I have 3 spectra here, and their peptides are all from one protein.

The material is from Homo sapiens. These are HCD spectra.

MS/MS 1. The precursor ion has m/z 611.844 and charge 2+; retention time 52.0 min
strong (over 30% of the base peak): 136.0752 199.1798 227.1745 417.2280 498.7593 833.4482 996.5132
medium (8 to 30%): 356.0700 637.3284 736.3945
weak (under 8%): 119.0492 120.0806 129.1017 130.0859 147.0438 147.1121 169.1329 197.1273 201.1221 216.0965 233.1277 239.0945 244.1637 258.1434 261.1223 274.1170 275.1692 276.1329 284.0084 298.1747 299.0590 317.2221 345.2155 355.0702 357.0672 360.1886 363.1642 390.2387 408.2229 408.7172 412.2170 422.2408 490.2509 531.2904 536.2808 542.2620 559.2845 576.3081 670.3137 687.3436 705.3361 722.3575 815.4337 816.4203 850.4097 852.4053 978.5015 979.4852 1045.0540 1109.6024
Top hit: LIYPVTNFQK
Estimated probability: 0.99
Assigned peaks: 120.0806 -> immonium F, 129.1017 -> y1-H2O, 130.0859 -> y1-NH3, 136.0752 -> immonium Y, 147.1121 -> y1, 169.1329 -> internal PV-CO, 197.1273 -> internal PV, 199.1798 -> a2, 201.1221 -> internal VT, 216.0965 -> internal TN, 227.1745 -> b2, 233.1277 -> internal YP-CO, 258.1434 -> y2-NH3, 261.1223 -> internal YP, 275.1692 -> y2, 276.1329 -> internal FQ, 298.1747 -> internal PVT, 360.1886 -> y6-NH3++, 363.1642 -> internal TNF, 390.2387 -> b3, 408.2229 -> y7-H2O++, 408.7172 -> y7-NH3++, 412.2170 -> internal PVTN, 417.2280 -> y7++, 422.2408 -> y3, 490.2509 -> y8-NH3++, 498.7593 -> y8++, 536.2808 -> y4, 559.2845 -> internal PVTNF, 637.3284 -> y5, 687.3436 -> internal PVTNFQ, 736.3945 -> y6, 815.4337 -> y7-H2O, 816.4203 -> y7-NH3, 833.4482 -> y7, 978.5015 -> y8-H2O, 979.4852 -> y8-NH3, 996.5132 -> y8, 1109.6024 -> y9

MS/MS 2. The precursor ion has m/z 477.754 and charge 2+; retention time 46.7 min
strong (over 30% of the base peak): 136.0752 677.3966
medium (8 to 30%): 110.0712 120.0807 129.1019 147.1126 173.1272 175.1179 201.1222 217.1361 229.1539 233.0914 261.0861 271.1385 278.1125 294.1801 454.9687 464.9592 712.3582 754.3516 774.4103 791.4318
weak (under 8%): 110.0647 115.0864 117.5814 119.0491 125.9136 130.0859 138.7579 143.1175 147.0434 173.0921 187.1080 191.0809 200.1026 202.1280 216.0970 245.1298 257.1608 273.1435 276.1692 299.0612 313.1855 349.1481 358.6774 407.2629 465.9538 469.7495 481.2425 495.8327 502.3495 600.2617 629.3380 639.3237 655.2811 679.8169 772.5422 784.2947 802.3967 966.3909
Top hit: YNAQAIFK
Estimated probability: 0.99
Assigned peaks: 120.0807 -> immonium F, 129.1019 -> y1-H2O, 130.0859 -> y1-NH3, 136.0752 -> immonium Y, 147.1126 -> y1, 200.1026 -> internal AQ, 261.0861 -> b2-NH3, 271.1385 -> internal AQA, 276.1692 -> y2-H2O, 278.1125 -> b2, 294.1801 -> y2, 313.1855 -> internal QAI, 349.1481 -> b3, 407.2629 -> y3, 677.3966 -> y6, 774.4103 -> y7-NH3, 791.4318 -> y7

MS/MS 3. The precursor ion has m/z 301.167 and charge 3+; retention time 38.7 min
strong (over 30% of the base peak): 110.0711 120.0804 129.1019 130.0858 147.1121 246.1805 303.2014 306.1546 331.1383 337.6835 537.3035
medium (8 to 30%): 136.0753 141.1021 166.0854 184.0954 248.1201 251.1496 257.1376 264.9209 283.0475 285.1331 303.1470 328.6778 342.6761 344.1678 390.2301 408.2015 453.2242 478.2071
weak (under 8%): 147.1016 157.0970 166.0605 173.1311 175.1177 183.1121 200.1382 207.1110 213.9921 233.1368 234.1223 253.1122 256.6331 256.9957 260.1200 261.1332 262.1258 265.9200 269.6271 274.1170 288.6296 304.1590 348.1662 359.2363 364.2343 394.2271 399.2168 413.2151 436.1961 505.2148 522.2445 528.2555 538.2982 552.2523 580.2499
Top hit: NIHFSGVK
Estimated probability: 0.99
Assigned peaks: 110.0711 -> immonium H, 120.0804 -> immonium F, 129.1019 -> y1-H2O, 130.0858 -> y1-NH3, 147.1121 -> y1, 157.0970 -> internal GV, 200.1382 -> a2, 246.1805 -> y2, 248.1201 -> b4-NH3++, 251.1496 -> internal IH, 256.6331 -> b4++, 257.1376 -> internal HF-CO, 285.1331 -> internal HF, 303.2014 -> y3, 328.6778 -> y6-H2O++, 337.6835 -> y6++, 348.1662 -> b3-NH3, 390.2301 -> y4, 394.2271 -> y7++, 537.3035 -> y5

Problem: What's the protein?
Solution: Interleukin-1 receptor type 1 (IL1R1, P14778).

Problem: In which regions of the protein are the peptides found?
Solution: YNAQAIFK (122-129), NIHFSGVK (171-178), LIYPVTNFQK (327-336).

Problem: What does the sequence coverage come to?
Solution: Coverage = 26/569 residues = 5%.